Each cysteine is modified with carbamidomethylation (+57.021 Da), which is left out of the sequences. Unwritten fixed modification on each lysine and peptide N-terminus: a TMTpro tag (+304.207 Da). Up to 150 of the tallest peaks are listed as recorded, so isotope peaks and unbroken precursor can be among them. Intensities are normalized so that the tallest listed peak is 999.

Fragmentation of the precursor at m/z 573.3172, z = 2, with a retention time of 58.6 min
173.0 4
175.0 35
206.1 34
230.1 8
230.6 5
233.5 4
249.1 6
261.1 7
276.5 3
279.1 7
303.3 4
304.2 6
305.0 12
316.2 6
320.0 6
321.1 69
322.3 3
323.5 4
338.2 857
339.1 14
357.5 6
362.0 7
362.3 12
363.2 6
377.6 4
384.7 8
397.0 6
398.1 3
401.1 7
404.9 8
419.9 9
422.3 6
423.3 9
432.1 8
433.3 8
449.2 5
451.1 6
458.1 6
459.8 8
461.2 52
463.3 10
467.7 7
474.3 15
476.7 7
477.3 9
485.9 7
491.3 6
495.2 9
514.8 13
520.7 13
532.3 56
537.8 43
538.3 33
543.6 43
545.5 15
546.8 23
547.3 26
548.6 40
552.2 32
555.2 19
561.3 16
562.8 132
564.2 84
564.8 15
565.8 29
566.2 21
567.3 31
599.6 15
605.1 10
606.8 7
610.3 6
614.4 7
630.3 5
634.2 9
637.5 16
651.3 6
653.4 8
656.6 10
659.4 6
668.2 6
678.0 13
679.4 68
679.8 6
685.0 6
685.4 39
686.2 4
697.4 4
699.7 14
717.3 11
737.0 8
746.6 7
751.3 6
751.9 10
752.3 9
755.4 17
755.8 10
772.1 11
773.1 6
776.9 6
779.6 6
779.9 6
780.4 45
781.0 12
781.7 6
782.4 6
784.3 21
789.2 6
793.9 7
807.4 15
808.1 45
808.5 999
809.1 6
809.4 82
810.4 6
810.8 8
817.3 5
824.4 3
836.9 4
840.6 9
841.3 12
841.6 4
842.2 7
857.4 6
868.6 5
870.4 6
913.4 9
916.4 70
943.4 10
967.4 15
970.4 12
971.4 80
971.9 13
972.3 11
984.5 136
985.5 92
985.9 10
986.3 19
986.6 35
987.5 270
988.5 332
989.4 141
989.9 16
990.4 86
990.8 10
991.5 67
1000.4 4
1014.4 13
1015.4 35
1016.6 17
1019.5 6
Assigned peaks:
175.0 y1
321.1 y2-NH3
338.2 y2
461.2 b2
532.3 b3
564.2 parent-H2O²⁺
679.4 b4
685.4 y5
780.4 a5
784.3 y6
808.5 b5
971.4 b6
Leading candidate: GVAFEYR (0.99)
PTMs: only the fixed ones | Molecular formula: C47[13C]7H81N11[15N]2O14 | Calculated mass: 1144.6201 Da | Mass error: -0.3 ppm | Matched intensity: 46% | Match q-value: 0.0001 | Precursor neutral mass: 1144.620 Da | Residues whose order the peaks leave open: none

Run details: The sample is from Streptomyces formicae. Sample conditions: material: whole-cell biomass; medium: SFM agar; time: 5 days growth. Protease for the digest: trypsin. Measured on Orbitrap Eclipse (CID). MS2 resolution: low (0.5 m/z tolerance).